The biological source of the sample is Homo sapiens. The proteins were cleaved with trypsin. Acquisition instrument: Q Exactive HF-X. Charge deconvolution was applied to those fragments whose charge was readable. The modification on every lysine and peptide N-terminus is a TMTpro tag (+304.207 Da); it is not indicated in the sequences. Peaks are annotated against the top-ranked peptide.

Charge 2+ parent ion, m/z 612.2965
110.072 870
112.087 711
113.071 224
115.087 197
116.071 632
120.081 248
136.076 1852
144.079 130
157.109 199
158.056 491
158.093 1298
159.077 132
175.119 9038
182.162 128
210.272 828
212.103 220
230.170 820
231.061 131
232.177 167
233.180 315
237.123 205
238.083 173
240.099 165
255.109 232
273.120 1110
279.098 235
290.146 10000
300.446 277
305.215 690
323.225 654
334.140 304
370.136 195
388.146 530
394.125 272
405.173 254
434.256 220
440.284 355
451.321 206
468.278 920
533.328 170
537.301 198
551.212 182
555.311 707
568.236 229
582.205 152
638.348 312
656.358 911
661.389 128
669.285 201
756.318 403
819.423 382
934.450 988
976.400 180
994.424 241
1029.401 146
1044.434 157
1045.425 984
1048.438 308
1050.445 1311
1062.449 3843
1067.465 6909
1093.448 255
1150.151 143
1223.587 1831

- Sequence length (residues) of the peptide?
  Length: 7 residues.

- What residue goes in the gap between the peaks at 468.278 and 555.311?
  A residue mass of 87.032, that of serine (S), matches the observed gap of 87.033.

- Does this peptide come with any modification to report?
  Nope.

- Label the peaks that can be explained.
  112.087 -> imm. R-NH3, 136.076 -> imm. Y, 157.109 -> y1-H2O+, 158.093 -> y1-NH3+, 175.119 -> y1+, 231.061 -> internal DD, 273.120 -> y2-NH3+, 279.098 -> internal YD, 290.146 -> y2+, 305.215 -> tag ion, 388.146 -> y3-NH3+, 394.125 -> internal YDD, 405.173 -> y3+, 440.284 -> a1+, 468.278 -> b1+, 537.301 -> b2-H2O+, 551.212 -> y4-NH3+, 555.311 -> b2+, 568.236 -> y4+, 638.348 -> b3-H2O+, 656.358 -> b3+, 669.285 -> y5+, 756.318 -> y6+, 819.423 -> b4+, 934.450 -> b5+, 1223.587 -> precursor+

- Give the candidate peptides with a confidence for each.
  YSTYDDR
Conf.: high
Could also be: -

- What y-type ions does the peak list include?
  y1, y2, y3, y4, y5 and y6.